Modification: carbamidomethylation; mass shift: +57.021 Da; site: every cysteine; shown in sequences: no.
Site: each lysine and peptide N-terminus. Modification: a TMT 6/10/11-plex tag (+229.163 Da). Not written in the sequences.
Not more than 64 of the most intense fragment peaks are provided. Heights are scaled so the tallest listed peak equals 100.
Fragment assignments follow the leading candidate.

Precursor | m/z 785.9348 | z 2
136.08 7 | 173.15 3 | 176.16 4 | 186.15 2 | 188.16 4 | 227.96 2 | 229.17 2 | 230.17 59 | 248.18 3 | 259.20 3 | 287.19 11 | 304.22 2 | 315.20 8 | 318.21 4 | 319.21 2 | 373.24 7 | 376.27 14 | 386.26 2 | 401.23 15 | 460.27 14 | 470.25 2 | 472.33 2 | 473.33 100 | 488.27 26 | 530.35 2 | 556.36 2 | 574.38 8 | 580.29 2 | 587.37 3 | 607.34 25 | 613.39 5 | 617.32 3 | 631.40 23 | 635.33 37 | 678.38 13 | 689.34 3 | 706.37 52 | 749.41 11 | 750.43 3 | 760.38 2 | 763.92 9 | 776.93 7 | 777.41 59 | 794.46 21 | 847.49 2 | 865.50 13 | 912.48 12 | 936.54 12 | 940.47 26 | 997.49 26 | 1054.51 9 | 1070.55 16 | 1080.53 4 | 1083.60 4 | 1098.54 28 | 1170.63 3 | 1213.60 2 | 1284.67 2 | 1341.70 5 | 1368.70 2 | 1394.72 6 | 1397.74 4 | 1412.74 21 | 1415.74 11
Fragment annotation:
- y1, 376.27
- y2, 473.33
- y3, 574.38
- y4, 631.40
- y5, 794.46
- y6, 865.50
- y7, 936.54
- y8, 1083.60
- y9, 1170.63
- y10, 1284.67
- b1, 287.19
- b2, 401.23
- b3, 488.27
- b4, 635.33
- b5, 706.37
- b6, 777.41
- b7, 940.47
- b8, 997.49
- b9, 1098.54
- y3-H2O, 556.36
- y4-H2O, 613.39
- y6-H2O, 847.49
- b3-H2O, 470.25
- b4-H2O, 617.32
- b5-NH3, 689.34
- b6-NH3, 760.38
- b9-H2O, 1080.53
- a1, 259.20
- a2, 373.24
- a3, 460.27
- a4, 607.34
- a5, 678.38
- a6, 749.41
- a7, 912.48
- a9, 1070.55
- precursor-H2O++, 776.93
- immonium Y, 136.08
- whole tag, 230.17
Leading candidate: GNSFAAYGTPK
Match probability: 0.99
Modified residues: only the fixed ones
Elemental formula: C66[13C]8H113N15[15N]2O20
Calculated monoisotopic mass: 1569.8557 Da
Precursor error: -0.4 ppm
Matched intensity: 85%
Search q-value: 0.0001
Observed mass: 1569.855 Da
Residues whose order the peaks leave open: none

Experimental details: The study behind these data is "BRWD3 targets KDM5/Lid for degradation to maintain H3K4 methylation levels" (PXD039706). Sampled organism(s): Drosophila melanogaster. Digestion was done with trypsin. Peptides were fragmented with HCD and the spectra were recorded on Orbitrap Fusion.